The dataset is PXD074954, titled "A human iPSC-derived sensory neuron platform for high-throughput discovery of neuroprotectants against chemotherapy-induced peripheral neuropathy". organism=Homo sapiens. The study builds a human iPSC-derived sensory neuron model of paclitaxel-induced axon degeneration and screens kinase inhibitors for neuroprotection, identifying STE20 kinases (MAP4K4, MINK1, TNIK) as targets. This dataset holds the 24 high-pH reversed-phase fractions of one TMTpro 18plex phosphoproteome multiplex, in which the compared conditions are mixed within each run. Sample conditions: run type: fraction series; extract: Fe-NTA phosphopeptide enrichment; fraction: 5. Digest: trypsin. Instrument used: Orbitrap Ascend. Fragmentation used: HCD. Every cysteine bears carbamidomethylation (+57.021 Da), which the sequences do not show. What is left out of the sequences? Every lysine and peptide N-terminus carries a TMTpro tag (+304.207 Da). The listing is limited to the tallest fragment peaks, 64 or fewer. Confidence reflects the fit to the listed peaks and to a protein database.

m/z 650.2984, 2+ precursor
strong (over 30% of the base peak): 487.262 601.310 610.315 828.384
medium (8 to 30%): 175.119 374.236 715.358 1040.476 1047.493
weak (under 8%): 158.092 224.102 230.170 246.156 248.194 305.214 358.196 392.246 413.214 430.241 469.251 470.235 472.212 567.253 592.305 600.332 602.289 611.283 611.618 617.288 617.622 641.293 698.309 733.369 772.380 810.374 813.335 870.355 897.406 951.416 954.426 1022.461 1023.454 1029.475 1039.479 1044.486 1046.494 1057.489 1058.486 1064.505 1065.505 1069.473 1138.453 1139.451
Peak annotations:
m/z 175.119: y1
m/z 246.156: y2
m/z 430.241: y4
m/z 487.262: y5
m/z 602.289: y6
m/z 828.384: y8
m/z 472.212: b1
m/z 698.309: b3
m/z 813.335: b4
m/z 870.355: b5
m/z 158.092: y1-NH3
m/z 413.214: y4-NH3
m/z 469.251: y5-H2O
m/z 470.235: y5-NH3
m/z 810.374: y8-H2O
m/z 600.332: b3-H3PO4
m/z 715.358: b4-H3PO4
m/z 772.380: b5-H3PO4
m/z 601.310: prec-H3PO4²⁺
m/z 641.293: prec-H2O²⁺
m/z 305.214: intact tag
Leading candidate: S(+79.97)PEDGPSAR
Match probability: 99%
Theoretical neutral mass: 1298.5829 Da | Precursor mass error: -0.5 ppm | Matched intensity: 61% | Backbone bonds with an ion: 6 of 8 | Protein match: Arf-GAP with SH3 domain, ANK repeat and PH domain-containing protein 3 (ASAP3, Q8TDY4) | Residues the ladder does not order: P2-E3, P6-S7